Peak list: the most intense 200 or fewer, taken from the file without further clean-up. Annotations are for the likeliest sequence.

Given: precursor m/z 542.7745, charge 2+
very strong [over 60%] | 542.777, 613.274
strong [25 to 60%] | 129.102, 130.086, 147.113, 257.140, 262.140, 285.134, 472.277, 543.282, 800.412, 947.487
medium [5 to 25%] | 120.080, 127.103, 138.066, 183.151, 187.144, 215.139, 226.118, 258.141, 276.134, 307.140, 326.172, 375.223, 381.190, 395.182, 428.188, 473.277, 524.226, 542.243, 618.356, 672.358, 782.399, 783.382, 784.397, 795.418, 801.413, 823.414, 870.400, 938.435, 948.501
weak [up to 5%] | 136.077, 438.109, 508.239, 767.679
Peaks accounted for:
| m/z | ion |
|---|---|
| 542.777 | precursor 2+ |
| 613.274 | b5 |
| 285.134 | b2 |
| 257.140 | a2 |
| 472.277 | y4 |
| 543.282 | precursor 2+ iso1 |
| 947.487 | y8 |
| 262.140 | y2 |
| 147.113 | y1 |
| 129.102 | y1-H2O |
| 130.086 | y1-NH3 |
| 800.412 | y7 |
| 783.382 | y7-NH3 |
| 672.358 | y6 |
| 395.182 | b3-H2O |
| 326.172 | int(PLD) |
| 938.435 | b8 |
| 258.141 | a2 iso1 |
| 276.134 | int(FQ) |
| 782.399 | y7-H2O |
| 801.413 | y7 iso1 |
| 524.226 | b4-H2O |
| 307.140 | b5 2+ |
| 120.080 | Imm-F |
| 823.414 | b7 |
| 795.418 | a7 |
| 473.277 | y4 iso1 |
| 375.223 | y3 |
Rank 1: HFQEAPLDK
Chance of being right: 0.99
Elemental formula: C49H73N13O15; Theoretical neutral mass: 1083.5349 Da; Cleavages seen: 7 of 8; From protein: Glucose-6-phosphate isomerase (RvY_08128-1, A0A1D1VAG9); Taxon: Ramazzottius varieornatus; Precursor neutral mass: 1083.534 Da; Residues the ladder does not order: E4-A5

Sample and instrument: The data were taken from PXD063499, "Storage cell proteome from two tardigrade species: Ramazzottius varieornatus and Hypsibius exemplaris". The study's record names Ramazzottius varieornatus and Hypsibius exemplaris. Conditions of this sample: material: storage cells; treatment: starved 48 h. Proteolysis was carried out with trypsin. The spectra come from Orbitrap Exploris 480, and fragmentation was by HCD.